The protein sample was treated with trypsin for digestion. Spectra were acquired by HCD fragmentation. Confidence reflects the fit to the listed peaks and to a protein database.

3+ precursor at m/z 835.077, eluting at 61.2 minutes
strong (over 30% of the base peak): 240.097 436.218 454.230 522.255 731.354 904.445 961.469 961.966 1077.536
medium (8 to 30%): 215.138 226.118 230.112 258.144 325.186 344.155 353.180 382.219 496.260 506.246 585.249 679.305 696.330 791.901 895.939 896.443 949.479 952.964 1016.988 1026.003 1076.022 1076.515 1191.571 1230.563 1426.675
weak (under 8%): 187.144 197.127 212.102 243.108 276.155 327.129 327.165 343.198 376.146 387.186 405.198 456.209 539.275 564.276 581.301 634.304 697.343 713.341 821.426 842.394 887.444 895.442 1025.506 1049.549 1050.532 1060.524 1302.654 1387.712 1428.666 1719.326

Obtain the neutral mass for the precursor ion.
Taking the proton mass 1.00728 off the m/z and then multiplying by 3 gives 2502.209 Da.

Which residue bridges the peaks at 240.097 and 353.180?
Spacing 113.083 -> leucine or isoleucine (L/I), residue mass 113.084.

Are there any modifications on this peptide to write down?
Affirmative: cyclisation to pyroglutamate on the N-terminus.

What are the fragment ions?
276.155 → y2 +EK
405.198 → y3 +E
506.246 → y4 +T
634.304 → y5 +Q
731.354 → y6 +P
1230.563 → y10
1426.675 → y12 +PV
791.901 → y13^2+ +R
904.445 → y15^2+ +PQ
961.469 → y16^2+ +N
1025.506 → y17^2+ +Q
1076.022 → y18^2+ +T
240.097 → b2 +(pyro)-QQ
353.180 → b3 +I
454.230 → b4 +T
696.330 → b6 +QN
1077.536 → b9 +PQR
539.275 → b9^2+
1387.712 → b12 +PVN
258.144 → y2-18
387.186 → y3-18
713.341 → y6-18
842.394 → y7-17
895.442 → y15-18^2+
895.939 → y15-17^2+
952.964 → y16-17^2+
1016.988 → y17-17^2+
436.218 → b4-18
564.276 → b5-18
679.305 → b6-17
1060.524 → b9-17
212.102 → a2
325.186 → a3
1049.549 → a9
187.144 → internal IT-28
197.127 → internal PV
215.138 → internal IT
226.118 → internal PQ
230.112 → internal TQ
243.108 → internal QN
327.165 → internal PQT
343.198 → internal QIT
344.155 → internal TQN
382.219 → internal PQR
456.209 → internal PQTE
496.260 → internal NPQR
585.249 → internal PQTEE
896.443 → y15-17^2+ iso1
961.966 → y16^2+ iso1
1026.003 → y17^2+ iso1
1076.515 → y18^2+ iso1

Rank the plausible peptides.
1. (pyro)-QQITQNPQRPVNEQQPQTEEK (confidence 0.99)

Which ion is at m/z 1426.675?
m/z: 1426.675 | Ion: y12 | Description: the last 12 residues (PVNEQQPQTEEK), charge 1+

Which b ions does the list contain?
b2, b3, b4, b6, b9 and b12.

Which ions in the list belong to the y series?
y2, y3, y4, y5, y6, y10, y12, y13, y15, y16, y17 and y18.

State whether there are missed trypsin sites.
Zero missed sites.